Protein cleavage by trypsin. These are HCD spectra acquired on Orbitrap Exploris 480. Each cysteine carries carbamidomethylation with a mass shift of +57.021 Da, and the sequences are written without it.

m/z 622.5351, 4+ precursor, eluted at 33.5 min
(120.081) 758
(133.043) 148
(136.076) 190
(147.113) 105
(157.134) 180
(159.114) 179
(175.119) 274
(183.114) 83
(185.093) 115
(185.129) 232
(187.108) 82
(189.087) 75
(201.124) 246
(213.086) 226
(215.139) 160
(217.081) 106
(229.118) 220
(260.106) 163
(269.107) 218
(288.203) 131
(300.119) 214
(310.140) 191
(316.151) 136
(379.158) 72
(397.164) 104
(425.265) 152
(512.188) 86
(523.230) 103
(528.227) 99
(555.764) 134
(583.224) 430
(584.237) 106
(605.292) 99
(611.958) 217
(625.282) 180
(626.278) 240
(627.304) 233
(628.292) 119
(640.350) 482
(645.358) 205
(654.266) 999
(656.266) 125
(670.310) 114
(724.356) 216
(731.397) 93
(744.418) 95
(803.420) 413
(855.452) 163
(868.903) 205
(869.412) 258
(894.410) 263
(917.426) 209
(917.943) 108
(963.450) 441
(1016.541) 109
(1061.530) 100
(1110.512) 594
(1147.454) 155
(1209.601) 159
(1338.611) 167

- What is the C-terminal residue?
  Arginine [R].

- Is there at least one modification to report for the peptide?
  No modification to report.

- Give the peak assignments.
  175.12 is y1, 288.20 is y2, 425.27 is y3, 640.35 is y5, 803.42 is y6, 963.45 is y7, 1110.51 is y8, 555.76 is y8++, 1209.60 is y9, 605.29 is y9++, 1338.61 is y10, 868.90 is y14++, 917.43 is y15++, 611.96 is y15+++, 269.11 is b2, 397.16 is b3, 512.19 is b4, 583.22 is b5, 654.27 is b6, 379.16 is b3-H2O, 159.11 is int. SV-CO, 185.09 is int. PD-CO, 187.11 is int. SV, 201.12 is int. VE-CO, 213.09 is int. PD, 229.12 is int. VE, 300.12 is int. PDS, 310.14 is int. PPD, 316.15 is int. SVE, 528.23 is int. PDSVE, 625.28 is int. PPDSVE, 120.08 is Imm-F, 133.04 is Imm-C(cam), 136.08 is Imm-Y, 869.41 is y14++ 13C

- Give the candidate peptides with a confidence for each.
  MHQDAAPPDSVEVFCYSQHLR
Posterior probability: 0.99
Other possibilities: none in contention

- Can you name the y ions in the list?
  y1, y2, y3, y5, y6, y7, y8, y9, y10, y14 and y15.

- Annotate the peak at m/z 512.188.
  m/z 512.188 = b4; the first 4 residues (MHQD), charge 1+.

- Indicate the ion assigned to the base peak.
  m/z 654.266 = b6; the first 6 residues (MHQDAA), charge 1+.